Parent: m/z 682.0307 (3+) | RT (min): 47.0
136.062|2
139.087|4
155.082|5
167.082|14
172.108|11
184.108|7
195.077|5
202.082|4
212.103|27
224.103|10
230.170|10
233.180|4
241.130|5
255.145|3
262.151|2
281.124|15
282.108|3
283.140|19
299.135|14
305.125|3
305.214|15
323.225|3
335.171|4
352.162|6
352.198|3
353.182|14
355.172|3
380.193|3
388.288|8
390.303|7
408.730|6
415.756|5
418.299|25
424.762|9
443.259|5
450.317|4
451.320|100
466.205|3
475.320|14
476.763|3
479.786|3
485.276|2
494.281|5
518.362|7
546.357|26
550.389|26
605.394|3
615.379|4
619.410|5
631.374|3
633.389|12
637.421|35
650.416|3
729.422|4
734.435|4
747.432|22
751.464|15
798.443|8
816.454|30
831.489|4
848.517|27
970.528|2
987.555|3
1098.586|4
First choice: [TMTpro]-LGASNS[Phospho]PGQPNSVK[TMTpro]
Confidence: 99%
Not ruled out: nothing close
Mods: a TMTpro tag on the N-terminus, phosphorylation on S6 and a TMTpro tag on K14; Theoretical neutral mass: 2043.0647 Da; Precursor error: +2.7 ppm; Share of listed intensity explained: 76%; Backbone bonds with an ion: 10 of 13; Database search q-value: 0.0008; Protein: RNA-binding protein 25 (Rbm25, B2RY56); Protein positions: 667-680; Taxon: Mus musculus; Neutral mass: 2043.070 Da
Fragment assignments: 451.320 is y1; 550.389 is y2; 637.421 is y3; 751.464 is y4; 848.517 is y5; 424.762 is y5++; 418.299 is b1; 475.320 is b2; 546.357 is b3; 633.389 is b4; 747.432 is b5; 619.410 is y3-H2O; 734.435 is y4-NH3; 831.489 is y5-NH3; 415.756 is y5-H2O++; 479.786 is y6-H2O++; 615.379 is b4-H2O; 729.422 is b5-H2O; 816.454 is b6-H3PO4; 970.528 is b8-H3PO4; 1098.586 is b9-H3PO4; 390.303 is a1; 518.362 is a3; 605.394 is a4; 155.082 is internal-PG; 184.108 is internal-PN-CO; 202.082 is internal-SN; 212.103 is internal-PN; 281.124 is internal-PNS-H2O; 283.140 is internal-PGQ; 299.135 is internal-PNS; 380.193 is internal-PGQP; 305.214 is whole tag

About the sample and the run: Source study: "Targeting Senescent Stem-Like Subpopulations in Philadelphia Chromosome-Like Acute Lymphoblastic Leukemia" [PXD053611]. Organism(s): Mus musculus. Sample details: run type: fraction series; material: leukemia cells from xenograft; health: CRLF2-rearranged Ph-like B-cell acute lymphoblastic leukemia; treatment: ruxolitinib in vivo; extract: TiO2 phosphopeptide enrichment; mixed channels: ruxolitinib 0, 3, 7, 28, 56 days in two xenograft models; fraction: 10. Proteins were cut into peptides with trypsin. The peptide ions were fragmented by HCD; the mass spectrometer was Q Exactive HF.